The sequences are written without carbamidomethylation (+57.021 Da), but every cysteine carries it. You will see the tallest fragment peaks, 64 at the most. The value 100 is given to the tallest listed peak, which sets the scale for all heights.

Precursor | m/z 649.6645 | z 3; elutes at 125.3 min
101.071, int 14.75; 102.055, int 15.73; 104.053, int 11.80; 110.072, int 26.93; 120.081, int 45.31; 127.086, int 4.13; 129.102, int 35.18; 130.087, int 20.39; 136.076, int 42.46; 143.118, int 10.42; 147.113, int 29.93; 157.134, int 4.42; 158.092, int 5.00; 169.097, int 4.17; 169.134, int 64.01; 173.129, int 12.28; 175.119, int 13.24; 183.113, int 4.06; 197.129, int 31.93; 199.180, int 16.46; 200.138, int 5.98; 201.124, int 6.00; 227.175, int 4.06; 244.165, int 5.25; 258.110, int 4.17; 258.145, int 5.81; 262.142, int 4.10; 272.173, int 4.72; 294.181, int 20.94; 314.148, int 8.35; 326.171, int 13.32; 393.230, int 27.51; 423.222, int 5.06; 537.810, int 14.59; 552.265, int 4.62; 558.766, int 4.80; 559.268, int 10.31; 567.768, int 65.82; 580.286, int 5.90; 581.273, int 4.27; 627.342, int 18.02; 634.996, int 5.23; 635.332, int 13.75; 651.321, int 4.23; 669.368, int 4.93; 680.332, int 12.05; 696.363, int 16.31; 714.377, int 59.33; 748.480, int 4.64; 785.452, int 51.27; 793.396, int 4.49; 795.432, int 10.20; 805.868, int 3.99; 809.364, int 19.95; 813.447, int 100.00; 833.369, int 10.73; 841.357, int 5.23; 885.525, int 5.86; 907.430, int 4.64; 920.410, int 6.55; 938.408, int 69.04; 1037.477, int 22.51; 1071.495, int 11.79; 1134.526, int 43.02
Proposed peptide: LERLDSVPVEEQEEFK (very high)
Mods: none | Elemental formula: C85H135N21O31 | Monoisotopic mass: 1945.9633 Da | Mass error: +4.3 ppm | Matched intensity: 70% | Protein: Kinetochore protein Nuf2 (NUF2, Q9BZD4) | Protein's organism: Homo sapiens | Measured neutral mass: 1945.972 Da
Ion assignments: 813.447 (b7); 938.408 (y7); 567.768 (y9 2+); 169.134 (int(VP-CO)); 714.377 (b6); 785.452 (a7); 120.081 (immonium F); 1134.526 (y9); 129.102 (y1-H2O); 197.129 (int(VP)); 147.113 (y1); 1037.477 (y8); 294.181 (y2); 130.087 (y1-NH3); 809.364 (y6); 627.342 (b5); 696.363 (b6-H2O); 102.055 (immonium E); 101.071 (immonium Q); 326.171 (int(PVE)); 680.332 (y5); 795.432 (b7-H2O); 920.410 (y7-H2O); 423.222 (y3); 558.766 (y9-H2O 2+); 552.265 (y4); 258.110 (int(EQ))

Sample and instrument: Taxon: Homo sapiens. Conditions of this sample: material: cell line; strain: TOV112DR. The peptides result from digestion with trypsin. Fragmentation mode: HCD.